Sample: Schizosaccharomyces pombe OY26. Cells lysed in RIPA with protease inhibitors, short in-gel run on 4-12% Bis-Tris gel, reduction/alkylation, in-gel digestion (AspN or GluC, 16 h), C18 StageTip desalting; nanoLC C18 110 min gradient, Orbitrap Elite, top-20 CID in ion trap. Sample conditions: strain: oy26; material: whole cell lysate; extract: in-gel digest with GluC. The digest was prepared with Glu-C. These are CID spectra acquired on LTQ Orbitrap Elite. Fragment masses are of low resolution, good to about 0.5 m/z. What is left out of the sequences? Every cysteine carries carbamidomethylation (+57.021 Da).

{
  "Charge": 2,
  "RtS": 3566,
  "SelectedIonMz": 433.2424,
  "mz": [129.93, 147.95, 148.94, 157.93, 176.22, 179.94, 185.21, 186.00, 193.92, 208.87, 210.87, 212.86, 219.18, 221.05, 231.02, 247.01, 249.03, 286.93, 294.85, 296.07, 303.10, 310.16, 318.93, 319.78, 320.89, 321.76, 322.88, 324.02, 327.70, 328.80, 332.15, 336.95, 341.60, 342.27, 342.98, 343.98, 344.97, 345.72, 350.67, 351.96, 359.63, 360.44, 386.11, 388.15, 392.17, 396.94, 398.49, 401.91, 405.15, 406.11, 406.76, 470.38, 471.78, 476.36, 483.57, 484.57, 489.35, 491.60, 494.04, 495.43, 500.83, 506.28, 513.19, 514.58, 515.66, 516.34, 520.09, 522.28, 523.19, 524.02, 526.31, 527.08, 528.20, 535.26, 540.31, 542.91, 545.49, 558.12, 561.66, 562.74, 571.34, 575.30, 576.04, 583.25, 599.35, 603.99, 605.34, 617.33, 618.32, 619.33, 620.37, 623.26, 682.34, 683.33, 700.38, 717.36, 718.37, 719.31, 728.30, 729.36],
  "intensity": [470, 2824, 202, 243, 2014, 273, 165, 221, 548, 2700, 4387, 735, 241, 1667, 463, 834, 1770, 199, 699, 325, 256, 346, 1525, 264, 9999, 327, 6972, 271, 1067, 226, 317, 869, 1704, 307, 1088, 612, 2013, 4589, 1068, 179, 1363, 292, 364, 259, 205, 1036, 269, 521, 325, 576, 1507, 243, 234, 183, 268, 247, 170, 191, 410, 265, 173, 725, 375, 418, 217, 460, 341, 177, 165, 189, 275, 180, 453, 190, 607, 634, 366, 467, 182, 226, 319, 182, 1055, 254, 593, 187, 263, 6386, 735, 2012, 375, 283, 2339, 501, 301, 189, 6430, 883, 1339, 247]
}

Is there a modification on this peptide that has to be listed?
No modifications to list.

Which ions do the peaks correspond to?
147.95 [y1 +E], 247.01 [y2 +V], 516.34 [y4 +RI], 617.33 [y5 +T], 718.37 [y6 +T], 249.03 [b2 +FT], 506.28 [b4 +TR], 619.33 [b5 +I], 599.35 [y5-H2O], 231.02 [b2-H2O], 332.15 [b3-H2O], 221.05 [a2], 350.67 [y6-H2O++ or b6-H2O++], 359.63 [y6++ or b6++], 618.32 [y5 isotope], 620.37 [b5 isotope], 719.31 [y6 isotope]

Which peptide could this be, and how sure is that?
FTTRIVE (0.99)

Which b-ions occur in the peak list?
b2, b4 and b5.

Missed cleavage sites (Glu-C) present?
Zero missed sites.

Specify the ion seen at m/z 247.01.
m/z 247.01 corresponds to y2, i.e. the last 2 residues (VE), charge 1+.

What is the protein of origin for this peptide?
Heat shock protein homolog C338.06c (SPCC338.06c, O74984), residues 131 to 137.